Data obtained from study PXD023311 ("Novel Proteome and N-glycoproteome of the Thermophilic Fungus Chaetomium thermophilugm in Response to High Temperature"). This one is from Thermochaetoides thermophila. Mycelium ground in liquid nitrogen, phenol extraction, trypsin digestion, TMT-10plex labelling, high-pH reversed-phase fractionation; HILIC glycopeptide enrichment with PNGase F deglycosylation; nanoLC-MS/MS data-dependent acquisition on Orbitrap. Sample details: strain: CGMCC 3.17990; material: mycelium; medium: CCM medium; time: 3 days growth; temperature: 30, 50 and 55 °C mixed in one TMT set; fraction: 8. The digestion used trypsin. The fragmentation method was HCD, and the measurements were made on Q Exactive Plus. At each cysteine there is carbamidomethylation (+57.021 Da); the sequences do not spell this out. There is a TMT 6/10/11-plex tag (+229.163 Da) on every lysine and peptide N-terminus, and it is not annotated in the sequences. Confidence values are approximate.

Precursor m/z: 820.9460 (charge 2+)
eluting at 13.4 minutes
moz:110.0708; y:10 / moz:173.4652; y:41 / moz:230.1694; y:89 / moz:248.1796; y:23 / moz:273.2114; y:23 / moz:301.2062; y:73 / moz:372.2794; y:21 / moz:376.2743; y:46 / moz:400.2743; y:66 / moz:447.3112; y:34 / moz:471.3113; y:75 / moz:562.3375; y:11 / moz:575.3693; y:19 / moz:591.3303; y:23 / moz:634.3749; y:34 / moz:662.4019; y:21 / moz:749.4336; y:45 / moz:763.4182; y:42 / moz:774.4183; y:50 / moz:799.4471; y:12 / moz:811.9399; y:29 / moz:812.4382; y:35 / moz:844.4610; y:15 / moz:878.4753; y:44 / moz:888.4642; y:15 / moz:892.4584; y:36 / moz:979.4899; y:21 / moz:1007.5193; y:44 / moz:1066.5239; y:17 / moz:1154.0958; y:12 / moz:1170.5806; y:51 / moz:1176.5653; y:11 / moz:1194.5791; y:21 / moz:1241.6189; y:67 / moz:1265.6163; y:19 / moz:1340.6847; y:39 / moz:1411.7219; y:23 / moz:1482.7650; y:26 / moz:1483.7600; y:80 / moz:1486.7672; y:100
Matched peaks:
* 376.2743 = y1
* 447.3112 = y2
* 575.3693 = y3
* 662.4019 = y4
* 749.4336 = y5
* 878.4753 = y6
* 1007.5193 = y7
* 1170.5806 = y8
* 1241.6189 = y9
* 1340.6847 = y10
* 301.2062 = b1
* 400.2743 = b2
* 471.3113 = b3
* 634.3749 = b4
* 763.4182 = b5
* 892.4584 = b6
* 979.4899 = b7
* 1066.5239 = b8
* 1194.5791 = b9
* 1265.6163 = b10
* 1176.5653 = b9-H2O
* 273.2114 = a1
* 372.2794 = a2
* 811.9399 = parent-H2O++
* 812.4382 = parent-NH3++
* 230.1694 = tag ion
Ranked matches:
#1 AVAYEESSQAK (0.99)
PTMs: only the fixed ones
Mass error: -3.0 ppm
Intensity explained: 70%
Backbone bonds with an ion: 10 of 10
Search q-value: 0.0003
Observed mass: 1639.877 Da
Residues the ladder does not order: none